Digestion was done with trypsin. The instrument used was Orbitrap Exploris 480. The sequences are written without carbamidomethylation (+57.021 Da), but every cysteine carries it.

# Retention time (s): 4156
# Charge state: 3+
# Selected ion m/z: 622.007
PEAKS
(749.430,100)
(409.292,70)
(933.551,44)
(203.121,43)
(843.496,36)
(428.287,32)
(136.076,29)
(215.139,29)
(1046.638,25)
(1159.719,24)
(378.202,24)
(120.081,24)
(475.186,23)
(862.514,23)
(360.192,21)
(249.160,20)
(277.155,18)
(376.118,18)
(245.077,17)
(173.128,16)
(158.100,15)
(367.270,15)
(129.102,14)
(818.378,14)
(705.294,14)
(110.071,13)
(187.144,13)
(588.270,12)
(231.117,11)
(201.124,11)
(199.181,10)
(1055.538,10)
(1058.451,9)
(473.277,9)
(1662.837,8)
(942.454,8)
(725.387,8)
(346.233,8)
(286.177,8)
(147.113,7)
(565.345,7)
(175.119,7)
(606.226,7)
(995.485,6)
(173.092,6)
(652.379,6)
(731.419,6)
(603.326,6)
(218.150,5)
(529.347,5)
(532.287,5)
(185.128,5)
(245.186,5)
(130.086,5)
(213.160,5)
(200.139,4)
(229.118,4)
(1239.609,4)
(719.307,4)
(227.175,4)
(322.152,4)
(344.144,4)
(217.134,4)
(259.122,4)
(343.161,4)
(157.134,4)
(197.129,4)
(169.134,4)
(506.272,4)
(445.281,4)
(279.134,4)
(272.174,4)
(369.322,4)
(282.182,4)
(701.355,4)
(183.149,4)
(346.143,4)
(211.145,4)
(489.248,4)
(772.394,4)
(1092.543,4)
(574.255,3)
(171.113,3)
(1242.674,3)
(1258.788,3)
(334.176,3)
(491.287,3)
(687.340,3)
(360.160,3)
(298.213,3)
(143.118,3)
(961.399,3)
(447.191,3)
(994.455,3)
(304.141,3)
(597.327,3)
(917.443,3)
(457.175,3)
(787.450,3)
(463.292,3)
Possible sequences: {"MVDEMVLIALPSHPLAK": "99%"}
Matched intensity: 45% | Cleavage: one end was not made by the enzyme
Peak assignments:
147.113	y(1)
218.150	y(2)
428.287	y(4)
565.345	y(5)
652.379	y(6)
749.430	y(7)
862.514	y(8)
933.551	y(9)
1046.638	y(10)
1159.719	y(11)
1258.788	y(12)
231.117	b(2)
346.143	b(3)
475.186	b(4)
606.226	b(5)
705.294	b(6)
818.378	b(7)
129.102	y(1)-H2O
130.086	y(1)-NH3
200.139	y(2)-H2O
201.124	y(2)-NH3
731.419	y(7)-H2O
457.175	b(4)-H2O
203.121	a(2)
447.191	a(4)
282.182	int. ALP
298.213	int. LIA
304.141	int. PSH-H2O
322.152	int. PSH
344.144	int. VDE
360.160	int. EMV
376.118	int. DEM
532.287	int. PSHPL
603.326	int. PSHPLA
110.071	imm. H